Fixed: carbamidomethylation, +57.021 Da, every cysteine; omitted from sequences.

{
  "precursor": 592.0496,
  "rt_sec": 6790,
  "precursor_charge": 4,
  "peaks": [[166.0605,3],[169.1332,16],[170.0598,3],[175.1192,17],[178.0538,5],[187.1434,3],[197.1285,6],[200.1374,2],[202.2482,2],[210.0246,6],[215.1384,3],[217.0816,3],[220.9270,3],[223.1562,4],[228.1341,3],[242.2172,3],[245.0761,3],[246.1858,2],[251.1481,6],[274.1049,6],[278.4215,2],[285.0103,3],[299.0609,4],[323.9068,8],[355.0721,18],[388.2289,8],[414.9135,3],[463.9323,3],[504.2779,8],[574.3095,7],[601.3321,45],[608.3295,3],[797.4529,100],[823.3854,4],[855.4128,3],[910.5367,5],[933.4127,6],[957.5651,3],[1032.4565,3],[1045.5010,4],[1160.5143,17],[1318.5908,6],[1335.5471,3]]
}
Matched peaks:
| m/z | ion |
|---|---|
| 175.1192 | y1 |
| 504.2779 | y4 |
| 601.3321 | y5 |
| 797.4529 | y7 |
| 910.5367 | y8 |
| 274.1049 | b3 |
| 933.4127 | b8 |
| 1318.5908 | b11 |
| 169.1332 | int. PV-CO |
| 187.1434 | int. TL-CO |
| 197.1285 | int. PV |
| 215.1384 | int. TL |
| 217.0816 | int. DE-CO |
| 245.0761 | int. DE |
Proposed sequence: SADECRTLWAQHIPVPSLER
Certainty: probable
Molecular formula: C102H161N31O32S
Calculated monoisotopic mass: 2364.1645 Da
Precursor error: +2.0 ppm
Explained intensity: 62%
Source protein: Uncharacterized protein (LtaPh_2209500, A0A640KGX4)
Precursor neutral mass: 2364.169 Da
Order not fixed by the main ion series: S1-D3, E4-L8, W9-Q11, P14-V15, S17-E19

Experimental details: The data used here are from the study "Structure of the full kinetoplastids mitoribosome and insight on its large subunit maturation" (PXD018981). Organisms in this study: Leishmania tarentolae and Trypanosoma cruzi cruzi. Proteins precipitated in cold ammonium acetate/methanol, digested with trypsin, analysed by nanoLC-MS/MS on a Q Exactive Plus with EASY-nanoLC 1000, label-free. Digestion was done with trypsin. Frag. method: HCD.